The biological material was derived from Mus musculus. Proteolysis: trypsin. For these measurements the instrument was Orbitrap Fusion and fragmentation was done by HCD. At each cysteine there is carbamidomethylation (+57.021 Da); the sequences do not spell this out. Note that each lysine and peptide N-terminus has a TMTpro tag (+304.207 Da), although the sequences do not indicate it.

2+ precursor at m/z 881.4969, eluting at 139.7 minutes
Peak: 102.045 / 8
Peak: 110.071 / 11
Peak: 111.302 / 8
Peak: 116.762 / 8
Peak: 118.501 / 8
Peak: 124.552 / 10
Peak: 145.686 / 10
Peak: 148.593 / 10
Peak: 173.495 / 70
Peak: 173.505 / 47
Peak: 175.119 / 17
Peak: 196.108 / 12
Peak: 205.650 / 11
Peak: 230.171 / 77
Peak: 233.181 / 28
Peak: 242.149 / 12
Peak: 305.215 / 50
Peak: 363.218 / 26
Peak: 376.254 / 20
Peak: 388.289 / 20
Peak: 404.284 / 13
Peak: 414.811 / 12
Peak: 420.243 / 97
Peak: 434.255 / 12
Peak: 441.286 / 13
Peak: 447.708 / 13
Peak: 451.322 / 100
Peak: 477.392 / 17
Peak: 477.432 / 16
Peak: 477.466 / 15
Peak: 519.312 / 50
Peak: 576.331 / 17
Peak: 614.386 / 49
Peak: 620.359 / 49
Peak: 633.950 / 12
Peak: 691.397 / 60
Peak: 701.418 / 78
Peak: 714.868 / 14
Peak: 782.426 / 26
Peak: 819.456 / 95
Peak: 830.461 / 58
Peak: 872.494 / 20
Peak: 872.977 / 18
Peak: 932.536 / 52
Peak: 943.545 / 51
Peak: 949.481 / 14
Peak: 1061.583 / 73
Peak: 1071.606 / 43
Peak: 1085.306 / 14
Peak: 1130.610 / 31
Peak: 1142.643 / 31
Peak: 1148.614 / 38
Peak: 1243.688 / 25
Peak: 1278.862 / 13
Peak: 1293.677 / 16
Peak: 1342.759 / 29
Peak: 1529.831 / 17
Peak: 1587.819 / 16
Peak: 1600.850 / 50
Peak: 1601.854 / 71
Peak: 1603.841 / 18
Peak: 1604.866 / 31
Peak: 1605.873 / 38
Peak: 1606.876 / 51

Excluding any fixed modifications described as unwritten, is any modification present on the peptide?
Modifications to report: none.

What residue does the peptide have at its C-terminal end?
Lysine, i.e. K.

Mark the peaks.
451.322 = y1; 614.386 = y2; 701.418 = y3; 830.461 = y4; 943.545 = y5; 1071.606 = y6; 1142.643 = y7; 1243.688 = y8; 1342.759 = y9; 420.243 = b1; 519.312 = b2; 620.359 = b3; 691.397 = b4; 819.456 = b5; 932.536 = b6; 1061.583 = b7; 1148.614 = b8; 1130.610 = b8-18; 1293.677 = b9-18; 872.494 = p-18(2+); 242.149 = internal-QL; 305.215 = intact tag

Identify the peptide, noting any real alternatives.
{"DVTAQLESYK": "confident"}

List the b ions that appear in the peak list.
b1, b2, b3, b4, b5, b6, b7 and b8.

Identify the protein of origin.
Hyaluronan mediated motility receptor (Hmmr, Q00547), residues 538 to 547.

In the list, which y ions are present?
y1, y2, y3, y4, y5, y6, y7, y8 and y9.

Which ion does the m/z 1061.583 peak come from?
Identity of m/z 1061.583: b7 - the first 7 residues (DVTAQLE), charge 1+.